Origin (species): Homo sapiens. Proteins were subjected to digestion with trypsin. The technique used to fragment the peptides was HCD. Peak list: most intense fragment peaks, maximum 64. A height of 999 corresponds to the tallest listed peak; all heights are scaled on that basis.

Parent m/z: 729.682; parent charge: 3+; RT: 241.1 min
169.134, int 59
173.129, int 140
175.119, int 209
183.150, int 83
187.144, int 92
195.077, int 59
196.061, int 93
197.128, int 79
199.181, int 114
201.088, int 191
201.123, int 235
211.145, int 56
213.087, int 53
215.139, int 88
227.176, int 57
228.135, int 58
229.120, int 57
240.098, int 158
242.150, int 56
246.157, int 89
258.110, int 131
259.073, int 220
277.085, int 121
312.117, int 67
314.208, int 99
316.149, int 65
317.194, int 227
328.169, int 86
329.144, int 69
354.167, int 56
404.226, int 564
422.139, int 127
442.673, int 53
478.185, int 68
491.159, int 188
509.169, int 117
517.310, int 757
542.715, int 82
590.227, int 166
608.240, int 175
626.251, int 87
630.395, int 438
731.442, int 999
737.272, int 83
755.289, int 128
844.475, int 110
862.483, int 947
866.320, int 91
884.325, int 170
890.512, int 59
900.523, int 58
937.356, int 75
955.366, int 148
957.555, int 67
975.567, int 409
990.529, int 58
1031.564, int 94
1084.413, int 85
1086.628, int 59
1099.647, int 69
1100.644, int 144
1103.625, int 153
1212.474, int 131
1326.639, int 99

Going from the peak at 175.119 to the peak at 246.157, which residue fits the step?
The step is 71.038; alanine (A) has residue mass 71.037 and matches it.

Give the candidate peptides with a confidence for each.
EM(ox)YSVEEAEQLMTLISAAR (0.99)

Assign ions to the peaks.
ion	m/z
IS-CO internal	173.129
y1	175.119
TL-CO internal	187.144
TL-H2O internal	197.128
LI-CO internal	199.181
EA internal	201.088
IS internal	201.123
b2-CH4SO	213.087
TL internal	215.139
LI internal	227.176
VE internal	229.120
EQ-H2O internal	240.098
QL internal	242.150
y2	246.157
EQ internal	258.110
b2-H2O	259.073
b2	277.085
LIS internal	314.208
SVE internal	316.149
y3	317.194
AEQ internal	329.144
y4	404.226
b3-H2O	422.139
b4-H2O	509.169
y5	517.310
b5-H2O	608.240
b5	626.251
y6	630.395
y7	731.442
b6	755.289
y8-H2O	844.475
y8	862.483
b7-H2O	866.320
b8-H2O	937.356
b8	955.366
y9-H2O	957.555
y9	975.567
b9	1084.413
y10	1103.625
b10	1212.474

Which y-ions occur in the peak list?
y1, y2, y3, y4, y5, y6, y7, y8, y9 and y10.

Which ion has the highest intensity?
For m/z 731.442, the assignment is y7: the last 7 residues (TLISAAR), charge 1+.

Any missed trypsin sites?
No, none.